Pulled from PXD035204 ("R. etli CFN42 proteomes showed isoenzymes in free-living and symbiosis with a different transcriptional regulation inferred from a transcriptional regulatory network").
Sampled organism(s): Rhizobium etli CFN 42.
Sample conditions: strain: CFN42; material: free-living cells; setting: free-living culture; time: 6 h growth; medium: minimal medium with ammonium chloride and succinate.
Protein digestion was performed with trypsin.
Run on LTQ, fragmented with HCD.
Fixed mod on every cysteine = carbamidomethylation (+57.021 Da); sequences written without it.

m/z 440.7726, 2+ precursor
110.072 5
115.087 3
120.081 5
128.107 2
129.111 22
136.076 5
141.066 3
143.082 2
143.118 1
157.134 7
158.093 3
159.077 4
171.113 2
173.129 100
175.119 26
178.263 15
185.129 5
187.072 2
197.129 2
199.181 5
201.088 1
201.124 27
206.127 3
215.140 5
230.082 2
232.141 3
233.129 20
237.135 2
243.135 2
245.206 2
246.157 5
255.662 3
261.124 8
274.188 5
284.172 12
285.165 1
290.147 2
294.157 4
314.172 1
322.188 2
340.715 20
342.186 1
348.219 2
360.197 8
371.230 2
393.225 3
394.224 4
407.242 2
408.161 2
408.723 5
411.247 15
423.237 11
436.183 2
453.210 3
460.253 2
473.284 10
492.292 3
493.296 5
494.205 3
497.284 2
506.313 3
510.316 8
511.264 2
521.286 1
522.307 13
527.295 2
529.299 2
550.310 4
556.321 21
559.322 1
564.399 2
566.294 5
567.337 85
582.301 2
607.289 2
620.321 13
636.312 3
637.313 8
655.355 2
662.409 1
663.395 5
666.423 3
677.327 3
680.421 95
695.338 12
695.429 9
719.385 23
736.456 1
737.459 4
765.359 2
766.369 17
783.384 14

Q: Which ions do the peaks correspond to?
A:
110.072 H immonium
143.118 int(IG-CO)
158.093 y1-NH3
171.113 int(IG)
173.129 a2
175.119 y1
201.124 b2
237.135 int(VH)
255.662 y4++
274.188 y2
284.172 y5++
294.157 int(GVH)
340.715 y6++
371.230 b4
393.225 int(GVHV)
394.224 y3-NH3
407.242 int(IGVH)
411.247 y3
510.316 y4
550.310 y5-NH3
567.337 y5
663.395 y6-NH3
680.421 y6

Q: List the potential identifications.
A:
* SIIGVHVR (confidence 0.99)
Another precursor seems to contribute: IAEIYDR/2 at m/z 440.23, with b2 185.129, y2 290.147, b3 314.172, y3 453.210, y4 566.294, y5 695.338